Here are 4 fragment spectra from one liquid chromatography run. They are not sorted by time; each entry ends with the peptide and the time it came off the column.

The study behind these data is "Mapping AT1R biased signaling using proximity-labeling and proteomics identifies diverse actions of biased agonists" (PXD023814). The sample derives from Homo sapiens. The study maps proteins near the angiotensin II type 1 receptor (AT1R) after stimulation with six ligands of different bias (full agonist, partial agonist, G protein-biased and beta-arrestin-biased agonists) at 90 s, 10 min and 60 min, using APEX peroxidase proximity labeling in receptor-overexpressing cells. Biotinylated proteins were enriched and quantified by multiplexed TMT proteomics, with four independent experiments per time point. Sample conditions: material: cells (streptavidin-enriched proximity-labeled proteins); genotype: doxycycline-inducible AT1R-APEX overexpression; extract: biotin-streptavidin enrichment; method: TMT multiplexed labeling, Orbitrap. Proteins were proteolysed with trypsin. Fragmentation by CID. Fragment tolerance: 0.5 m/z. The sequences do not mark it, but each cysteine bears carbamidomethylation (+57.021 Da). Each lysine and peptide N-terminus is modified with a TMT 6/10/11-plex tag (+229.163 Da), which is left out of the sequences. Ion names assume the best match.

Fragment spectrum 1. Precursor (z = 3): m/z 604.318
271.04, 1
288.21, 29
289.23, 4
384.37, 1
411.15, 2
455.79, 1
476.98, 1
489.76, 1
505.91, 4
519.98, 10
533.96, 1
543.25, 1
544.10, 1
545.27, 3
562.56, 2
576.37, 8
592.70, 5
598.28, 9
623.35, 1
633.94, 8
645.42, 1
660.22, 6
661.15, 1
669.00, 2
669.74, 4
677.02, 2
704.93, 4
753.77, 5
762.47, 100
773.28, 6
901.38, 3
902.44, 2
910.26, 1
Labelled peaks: 288.21 = y2; 545.27 = y5; 660.22 = y6; 901.38 = b5; 576.37 = b7++; 633.94 = b8++; 669.74 = b9++; 704.93 = b10++; 762.47 = b11++; 519.98 = y9++ or b6++; 598.28 = prec-H2O+++; 661.15 = y6 13C; 902.44 = b5 13C
Putative peptide: QWTQQHLDAADLR (confident, 99%)
Eluted at 19.9 min

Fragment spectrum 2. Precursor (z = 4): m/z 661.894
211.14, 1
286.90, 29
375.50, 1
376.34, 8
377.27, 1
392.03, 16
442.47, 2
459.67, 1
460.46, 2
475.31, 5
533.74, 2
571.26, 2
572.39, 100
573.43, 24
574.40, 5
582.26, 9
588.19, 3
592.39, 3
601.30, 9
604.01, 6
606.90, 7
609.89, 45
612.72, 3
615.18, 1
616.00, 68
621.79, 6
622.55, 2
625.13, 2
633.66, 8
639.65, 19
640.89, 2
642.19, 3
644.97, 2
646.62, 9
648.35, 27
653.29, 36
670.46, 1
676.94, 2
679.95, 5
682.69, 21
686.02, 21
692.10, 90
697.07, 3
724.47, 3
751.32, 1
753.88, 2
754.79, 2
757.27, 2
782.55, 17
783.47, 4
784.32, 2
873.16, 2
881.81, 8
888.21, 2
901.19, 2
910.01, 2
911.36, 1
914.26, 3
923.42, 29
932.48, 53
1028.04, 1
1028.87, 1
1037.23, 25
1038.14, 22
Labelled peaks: 376.34 = y1; 475.31 = y2; 572.39 = y3; 286.90 = y3++; 392.03 = y5++; 442.47 = y6++; 697.07 = b10++; 753.88 = b11++; 881.81 = b14++; 932.48 = b15++; 1037.23 = b17++; 692.10 = b17+++; 582.26 = b8++ or b14-H2O+++; 782.55 = y5 or b12++; 923.42 = b15-H2O++ or b15-NH3++; 377.27 = y1 13C; 573.43 = y3 13C
Putative peptide: LLHYLGHVMVNGPTTPIPVK (confident, 98%)
Eluted at 68.8 min

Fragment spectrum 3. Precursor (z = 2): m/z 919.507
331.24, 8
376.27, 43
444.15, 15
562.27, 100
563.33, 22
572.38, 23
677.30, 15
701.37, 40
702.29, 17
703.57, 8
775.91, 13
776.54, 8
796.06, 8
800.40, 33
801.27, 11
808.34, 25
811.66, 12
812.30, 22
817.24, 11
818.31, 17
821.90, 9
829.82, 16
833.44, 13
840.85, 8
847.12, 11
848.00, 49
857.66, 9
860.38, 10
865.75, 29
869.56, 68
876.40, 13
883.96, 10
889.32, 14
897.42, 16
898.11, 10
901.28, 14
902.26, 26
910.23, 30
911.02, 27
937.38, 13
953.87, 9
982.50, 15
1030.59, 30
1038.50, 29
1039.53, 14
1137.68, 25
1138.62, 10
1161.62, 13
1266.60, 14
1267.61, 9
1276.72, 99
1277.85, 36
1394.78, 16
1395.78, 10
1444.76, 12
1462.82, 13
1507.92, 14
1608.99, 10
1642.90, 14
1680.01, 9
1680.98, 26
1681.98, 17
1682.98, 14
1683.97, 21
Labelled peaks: 376.27 = y1; 562.27 = y3; 677.30 = y4; 808.34 = y5; 937.38 = y6; 1038.50 = y7; 1137.68 = y8; 1266.60 = y9; 1394.78 = y10; 1507.92 = y11; 331.24 = b1; 444.15 = b2; 572.38 = b3; 701.37 = b4; 800.40 = b5; 1030.59 = b7; 1161.62 = b8; 1276.72 = b9; 1462.82 = b11; 1444.76 = b11-H2O; 563.33 = y3 13C; 702.29 = b4 13C; 801.27 = b5 13C; 1039.53 = y7 13C; 1138.62 = y8 13C; 1267.61 = y9 13C; 1277.85 = b9 13C; 1395.78 = y10 13C
Putative peptide: TLQEVTEMDSVK (confident, 99%)
Eluted at 35.1 min

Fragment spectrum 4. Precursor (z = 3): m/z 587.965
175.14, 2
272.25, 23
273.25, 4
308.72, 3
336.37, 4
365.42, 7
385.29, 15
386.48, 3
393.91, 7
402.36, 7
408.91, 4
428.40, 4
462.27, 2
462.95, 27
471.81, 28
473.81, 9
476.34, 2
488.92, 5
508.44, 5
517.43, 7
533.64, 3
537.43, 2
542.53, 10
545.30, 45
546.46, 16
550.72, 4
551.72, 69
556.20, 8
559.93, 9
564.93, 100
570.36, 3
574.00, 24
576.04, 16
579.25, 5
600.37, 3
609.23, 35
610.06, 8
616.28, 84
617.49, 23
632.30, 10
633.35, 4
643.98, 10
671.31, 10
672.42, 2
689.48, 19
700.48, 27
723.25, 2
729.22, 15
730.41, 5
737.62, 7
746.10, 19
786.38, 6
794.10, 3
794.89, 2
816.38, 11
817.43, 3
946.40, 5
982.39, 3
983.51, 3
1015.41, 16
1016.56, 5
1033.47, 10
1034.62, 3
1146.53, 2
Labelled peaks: 175.14 = y1; 272.25 = y2; 385.29 = y3; 545.30 = y4; 616.28 = y5; 308.72 = y5++; 729.22 = y6; 365.42 = y6++; 816.38 = y7; 408.91 = y7++; 488.92 = y8++; 542.53 = b3; 671.31 = b4; 786.38 = b5; 946.40 = b6; 473.81 = b6++; 1033.47 = b7; 517.43 = b7++; 1146.53 = b8; 574.00 = b8++; 609.23 = b9++; 689.48 = b10++; 746.10 = b11++; 1015.41 = b7-H2O; 564.93 = b8-H2O++; 600.37 = b9-H2O++; 386.48 = y3 13C; 672.42 = b4 13C; 730.41 = y6 13C; 817.43 = y7 13C; 1016.56 = b7-H2O 13C; 1034.62 = b7 13C
Putative peptide: LQAEDCSIACLPR (confident, 99%)
Eluted at 28.8 min